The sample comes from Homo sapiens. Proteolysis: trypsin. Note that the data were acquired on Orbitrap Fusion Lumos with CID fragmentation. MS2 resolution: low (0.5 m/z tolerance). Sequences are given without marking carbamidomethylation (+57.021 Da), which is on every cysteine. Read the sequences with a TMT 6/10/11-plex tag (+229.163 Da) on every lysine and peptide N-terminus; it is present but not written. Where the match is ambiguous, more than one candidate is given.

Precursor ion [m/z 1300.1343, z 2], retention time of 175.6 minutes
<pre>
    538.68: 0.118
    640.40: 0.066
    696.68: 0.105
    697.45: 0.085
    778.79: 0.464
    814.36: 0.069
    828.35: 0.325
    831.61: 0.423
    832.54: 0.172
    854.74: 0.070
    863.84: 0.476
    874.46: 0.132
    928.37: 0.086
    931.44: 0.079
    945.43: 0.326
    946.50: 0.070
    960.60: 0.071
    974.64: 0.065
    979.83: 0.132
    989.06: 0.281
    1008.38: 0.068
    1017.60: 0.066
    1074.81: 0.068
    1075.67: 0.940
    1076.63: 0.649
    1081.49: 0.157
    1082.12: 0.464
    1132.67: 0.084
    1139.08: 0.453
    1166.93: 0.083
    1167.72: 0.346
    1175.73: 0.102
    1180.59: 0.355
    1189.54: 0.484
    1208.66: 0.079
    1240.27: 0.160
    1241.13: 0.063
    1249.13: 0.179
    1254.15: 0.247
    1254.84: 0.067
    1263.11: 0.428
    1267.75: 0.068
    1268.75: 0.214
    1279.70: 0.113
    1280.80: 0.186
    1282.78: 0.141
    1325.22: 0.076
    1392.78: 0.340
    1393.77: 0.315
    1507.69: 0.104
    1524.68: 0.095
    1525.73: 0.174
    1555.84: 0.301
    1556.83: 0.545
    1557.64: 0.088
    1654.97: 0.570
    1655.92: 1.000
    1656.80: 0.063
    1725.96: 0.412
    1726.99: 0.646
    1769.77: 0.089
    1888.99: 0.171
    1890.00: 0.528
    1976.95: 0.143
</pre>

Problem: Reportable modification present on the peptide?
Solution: No reportable modification.

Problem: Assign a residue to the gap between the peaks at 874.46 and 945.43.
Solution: Measured gap 70.97 versus residue mass 71.04: a match to alanine (A).

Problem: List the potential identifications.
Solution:
  EKDEDGFLYVAYSGENTFG (0.99)

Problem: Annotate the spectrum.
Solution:
b5 1075.67
b5 M+1 1076.63
b10 1654.97
b3 831.61
b11 1725.96
b8 1392.78
y9 945.43
b8 M+1 1393.77
b9 1555.84
b3 M+1 832.54
b12 1888.99
b15^2+ 1081.49
y8 874.46
b7 1279.70
y14-NH3 1507.69
y14 1524.68
y9-NH3 928.37
b6 1132.67
b4 960.60
y9 M+1 946.50

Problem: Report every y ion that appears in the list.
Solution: y8, y9 and y14.

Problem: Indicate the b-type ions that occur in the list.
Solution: b3, b4, b5, b6, b7, b8, b9, b10, b11, b12 and b15.

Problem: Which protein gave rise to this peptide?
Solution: Gamma-aminobutyric acid receptor-associated protein-like 2 (GABARAPL2, P60520), residues 98 to 116.